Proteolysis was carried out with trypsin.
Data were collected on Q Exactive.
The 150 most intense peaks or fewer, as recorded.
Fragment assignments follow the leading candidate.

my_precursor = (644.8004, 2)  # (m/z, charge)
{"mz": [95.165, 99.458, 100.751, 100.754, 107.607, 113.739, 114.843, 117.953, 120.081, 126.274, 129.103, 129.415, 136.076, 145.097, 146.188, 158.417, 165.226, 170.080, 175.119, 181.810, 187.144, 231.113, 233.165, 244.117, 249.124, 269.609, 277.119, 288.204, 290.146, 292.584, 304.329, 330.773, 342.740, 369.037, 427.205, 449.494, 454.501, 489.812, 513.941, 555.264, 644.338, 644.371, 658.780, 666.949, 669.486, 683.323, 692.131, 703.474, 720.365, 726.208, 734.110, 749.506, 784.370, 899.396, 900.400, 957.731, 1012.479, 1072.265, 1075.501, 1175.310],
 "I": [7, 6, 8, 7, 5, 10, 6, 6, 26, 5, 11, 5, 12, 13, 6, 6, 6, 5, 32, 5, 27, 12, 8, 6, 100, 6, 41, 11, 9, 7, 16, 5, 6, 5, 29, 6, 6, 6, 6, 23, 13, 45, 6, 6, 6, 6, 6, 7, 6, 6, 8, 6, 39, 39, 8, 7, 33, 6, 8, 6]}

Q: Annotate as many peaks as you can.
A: y1 at 175.119; y2 at 290.146; y3 at 427.205; y4 at 555.264; y5 at 683.323; y6 at 784.370; y7 at 899.396; y8 at 1012.479; b2 at 277.119; a2 at 249.124; imm. F at 120.081; y7 iso1 at 900.400

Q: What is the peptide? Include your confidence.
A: EFLDTQQHDR
Assignment confidence: 0.99

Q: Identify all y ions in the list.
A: y1, y2, y3, y4, y5, y6, y7 and y8.